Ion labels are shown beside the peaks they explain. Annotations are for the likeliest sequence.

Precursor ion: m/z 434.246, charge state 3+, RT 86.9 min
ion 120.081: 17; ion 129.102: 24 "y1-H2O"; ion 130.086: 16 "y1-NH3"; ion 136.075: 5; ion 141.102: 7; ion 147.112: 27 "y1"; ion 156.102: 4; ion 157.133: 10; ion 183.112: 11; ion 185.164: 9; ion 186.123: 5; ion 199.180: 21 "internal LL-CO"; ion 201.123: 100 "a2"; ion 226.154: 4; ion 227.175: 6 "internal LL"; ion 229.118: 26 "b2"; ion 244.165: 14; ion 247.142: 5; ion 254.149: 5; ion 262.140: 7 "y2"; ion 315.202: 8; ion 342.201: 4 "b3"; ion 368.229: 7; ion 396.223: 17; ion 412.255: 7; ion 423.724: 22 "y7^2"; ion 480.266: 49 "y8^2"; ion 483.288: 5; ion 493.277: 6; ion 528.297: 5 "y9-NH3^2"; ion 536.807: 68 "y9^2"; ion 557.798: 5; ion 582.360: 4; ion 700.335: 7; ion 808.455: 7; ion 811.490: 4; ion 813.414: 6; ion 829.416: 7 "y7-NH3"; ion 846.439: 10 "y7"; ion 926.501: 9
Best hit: DLLIVRSQNDK
Est. probability: 98%
Close rivals: n/a
Modifications: none; From protein: Integrin alpha-1 (ITGA1, P56199); Protein's organism: Homo sapiens; Measured neutral mass: 1299.716 Da

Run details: The sample comes from Homo sapiens. Protein cleavage by trypsin. Fragmentation | HCD.